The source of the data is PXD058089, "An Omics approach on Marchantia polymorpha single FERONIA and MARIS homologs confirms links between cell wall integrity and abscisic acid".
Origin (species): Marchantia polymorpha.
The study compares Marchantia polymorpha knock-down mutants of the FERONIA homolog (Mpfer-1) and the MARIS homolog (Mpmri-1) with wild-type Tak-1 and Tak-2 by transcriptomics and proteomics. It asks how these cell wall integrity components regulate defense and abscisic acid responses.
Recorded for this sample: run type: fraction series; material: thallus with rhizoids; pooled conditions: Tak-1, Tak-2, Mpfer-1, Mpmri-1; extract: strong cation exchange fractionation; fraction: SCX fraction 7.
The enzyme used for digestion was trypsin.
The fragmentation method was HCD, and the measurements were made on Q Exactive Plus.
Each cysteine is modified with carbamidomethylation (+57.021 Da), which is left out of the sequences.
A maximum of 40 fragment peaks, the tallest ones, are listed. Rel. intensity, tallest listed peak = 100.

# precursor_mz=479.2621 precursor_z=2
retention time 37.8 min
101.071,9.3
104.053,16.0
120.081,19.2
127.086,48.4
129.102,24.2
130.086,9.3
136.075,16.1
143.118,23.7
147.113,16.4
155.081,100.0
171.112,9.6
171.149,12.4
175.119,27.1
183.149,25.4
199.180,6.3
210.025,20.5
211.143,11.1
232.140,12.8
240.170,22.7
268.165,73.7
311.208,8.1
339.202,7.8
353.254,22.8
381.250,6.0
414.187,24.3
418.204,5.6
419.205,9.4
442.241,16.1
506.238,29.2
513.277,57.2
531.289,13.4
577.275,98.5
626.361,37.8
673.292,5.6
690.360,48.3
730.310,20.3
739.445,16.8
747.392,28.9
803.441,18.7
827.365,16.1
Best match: GPLIASPM[+15.9949]R
Est. probability: 99%
Theoretical neutral mass: 956.5113 Da | Precursor error: -1.8 ppm | Explained intensity: 69% | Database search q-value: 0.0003 | From protein: Uroporphyrinogen decarboxylase (AXG93_4170s1160, A0A176VNX3) | Residues: 156-164 | Neutral mass: 956.510 Da | Order taken from the database: G1-P2, P7-M8
Peak identities: 155.081 is b2; 577.275 is y5; 268.165 is b3; 513.277 is y5-CH4SO; 127.086 is a2; 690.360 is y6; 626.361 is y6-CH4SO; 506.238 is y4; 175.119 is y1; 183.149 is int PL-CO; 353.254 is a4; 240.170 is a3; 803.441 is y7; 739.445 is y7-CH4SO; 442.241 is y8-NH3++; 104.053 is imm M; 211.143 is int PL; 419.205 is y3; 381.250 is b4